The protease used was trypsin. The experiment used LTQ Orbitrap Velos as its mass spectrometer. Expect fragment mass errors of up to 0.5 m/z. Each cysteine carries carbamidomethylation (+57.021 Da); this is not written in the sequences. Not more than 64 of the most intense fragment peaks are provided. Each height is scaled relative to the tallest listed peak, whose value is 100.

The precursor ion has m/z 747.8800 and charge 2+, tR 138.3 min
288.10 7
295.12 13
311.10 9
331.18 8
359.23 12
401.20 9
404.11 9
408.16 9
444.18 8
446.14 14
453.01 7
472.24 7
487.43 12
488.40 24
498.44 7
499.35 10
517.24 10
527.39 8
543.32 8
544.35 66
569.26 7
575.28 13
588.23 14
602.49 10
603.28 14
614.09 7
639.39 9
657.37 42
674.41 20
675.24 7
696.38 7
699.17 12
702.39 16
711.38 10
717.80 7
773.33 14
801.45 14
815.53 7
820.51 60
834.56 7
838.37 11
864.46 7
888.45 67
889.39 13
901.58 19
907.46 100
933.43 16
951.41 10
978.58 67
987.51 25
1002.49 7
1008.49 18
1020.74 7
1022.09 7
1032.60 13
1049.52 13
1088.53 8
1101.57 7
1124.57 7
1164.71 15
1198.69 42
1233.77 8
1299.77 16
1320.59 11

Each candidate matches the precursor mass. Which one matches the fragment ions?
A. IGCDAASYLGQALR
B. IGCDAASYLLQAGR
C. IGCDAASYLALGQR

A. Match counts for b and y ions: 19 for A, 15 for B and 16 for C.

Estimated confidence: 99%
Explained peaks: 288.10 (y2), 359.23 (y3), 487.43 (y4), 544.35 (y5), 657.37 (y6), 820.51 (y7), 907.46 (y8), 978.58 (y9), 1049.52 (y10), 1164.71 (y11), 331.18 (b3), 446.14 (b4), 517.24 (b5), 588.23 (b6), 838.37 (b8), 951.41 (b9), 1008.49 (b10), 1320.59 (b13), 527.39 (y5-NH3), 639.39 (y6-H2O), 1032.60 (y10-NH3), 499.35 (b5-H2O), 933.43 (b9-H2O)